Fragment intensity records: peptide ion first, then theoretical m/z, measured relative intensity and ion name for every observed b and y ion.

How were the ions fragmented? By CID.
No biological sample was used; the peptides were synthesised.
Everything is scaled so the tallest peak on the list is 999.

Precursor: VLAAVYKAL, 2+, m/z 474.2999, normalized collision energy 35
1) 203.139:110 = y2+
2) 213.160:390 = b2+
3) 284.197:200 = b3+
4) 331.234:70 = y3+
5) 355.234:210 = b4+
6) 368.224:50 = y7++
7) 373.234:20 = b7++
8) 408.753:110 = b8++
9) 424.766:30 = y8++
10) 454.302:360 = b5+
11) 494.297:460 = y4+
12) 593.366:330 = y5+
13) 617.366:90 = b6+
14) 664.403:280 = y6+
15) 735.440:999 = y7+
16) 745.461:190 = b7+
17) 816.498:190 = b8+
18) 848.524:20 = y8+

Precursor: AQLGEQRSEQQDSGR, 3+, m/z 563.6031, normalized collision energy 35
1) 200.103:90 = b2+
2) 313.187:40 = b3+
3) 319.172:20 = y3+
4) 434.199:10 = y4+
5) 499.251:10 = b5+
6) 500.246:20 = b9++
7) 531.750:30 = y9++
8) 595.779:30 = y10++
9) 628.305:10 = b11++
10) 660.300:40 = y11++
11) 685.818:20 = b12++
12) 688.811:519 = y12++
13) 690.317:140 = y6+
14) 745.353:999 = y13++

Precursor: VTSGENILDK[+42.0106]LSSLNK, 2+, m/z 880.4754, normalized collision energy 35
1) 261.156:50 = y2+
2) 374.240:70 = y3+
3) 461.272:330 = y4+
4) 474.219:30 = b5+
5) 530.306:30 = y9++
6) 548.304:689 = y5+
7) 550.285:10 = b10++
8) 588.262:40 = b6+
9) 643.869:30 = y11++
10) 661.388:340 = y6+
11) 701.346:220 = b7+
12) 736.901:30 = y13++
13) 780.417:350 = y14++
14) 814.430:190 = b8+
15) 830.941:70 = y15++
16) 831.493:330 = y7+
17) 929.457:160 = b9+
18) 946.520:699 = y8+
19) 1059.604:999 = y9+
20) 1099.563:210 = b10+
21) 1172.688:190 = y10+
22) 1212.647:390 = b11+
23) 1286.731:310 = y11+
24) 1299.679:150 = b12+
25) 1386.711:40 = b13+
26) 1415.774:40 = y12+
27) 1472.796:80 = y13+
28) 1499.795:80 = b14+
29) 1559.828:80 = y14+
30) 1613.838:60 = b15+

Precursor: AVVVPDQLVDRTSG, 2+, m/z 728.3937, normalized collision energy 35
1) 270.181:190 = b3+
2) 369.250:180 = b4+
3) 374.203:20 = y7++
4) 420.220:30 = y4+
5) 535.247:100 = y5+
6) 544.273:330 = y10++
7) 581.329:10 = b6+
8) 593.807:340 = y11++
9) 596.838:80 = b11++
10) 634.315:60 = y6+
11) 643.341:130 = y12++
12) 647.362:260 = b12++
13) 690.878:170 = b13++
14) 709.388:10 = b7+
15) 747.400:20 = y7+
16) 822.472:40 = b8+
17) 875.458:30 = y8+
18) 921.540:50 = b9+
19) 990.485:20 = y9+
20) 1036.567:20 = b10+
21) 1087.538:999 = y10+
22) 1186.606:140 = y11+
23) 1192.668:40 = b11+
24) 1285.675:30 = y12+

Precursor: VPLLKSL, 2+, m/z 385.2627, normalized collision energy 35
1) 197.128:60 = b2+
2) 219.134:10 = y2+
3) 287.202:30 = y5++
4) 310.213:20 = b3+
5) 335.729:999 = y6++
6) 347.229:20 = y3+
7) 460.313:50 = y4+
8) 551.392:20 = b5+
9) 573.397:190 = y5+
10) 670.450:110 = y6+

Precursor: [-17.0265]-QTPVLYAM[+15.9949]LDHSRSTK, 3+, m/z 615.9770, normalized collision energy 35
1) 310.140:40 = b3+
2) 358.196:10 = y6++
3) 409.208:170 = b4+
4) 522.292:110 = b5+
5) 545.769:999 = y9++
6) 581.288:300 = y10++
7) 662.819:410 = y11++
8) 685.356:40 = b6+
9) 715.385:20 = y6+
10) 719.361:300 = y12++
11) 768.896:70 = y13++
12) 817.422:70 = y14++

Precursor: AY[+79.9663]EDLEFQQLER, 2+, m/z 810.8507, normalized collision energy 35
1) 304.162:110 = y2+
2) 315.074:160 = b2+
3) 410.719:30 = y6++
4) 417.246:200 = y3+
5) 444.117:170 = b3+
6) 475.241:10 = y7++
7) 545.304:420 = y4+
8) 559.144:210 = b4+
9) 653.817:70 = y10++
10) 672.228:360 = b5+
11) 673.363:599 = y5+
12) 775.332:40 = y11++
13) 801.270:689 = b6+
14) 820.431:999 = y6+
15) 948.339:290 = b7+
16) 949.474:999 = y7+
17) 1062.558:200 = y8+
18) 1076.397:250 = b8+
19) 1177.585:230 = y9+
20) 1204.456:180 = b9+
21) 1306.627:200 = y10+
22) 1317.540:200 = b10+
23) 1446.583:250 = b11+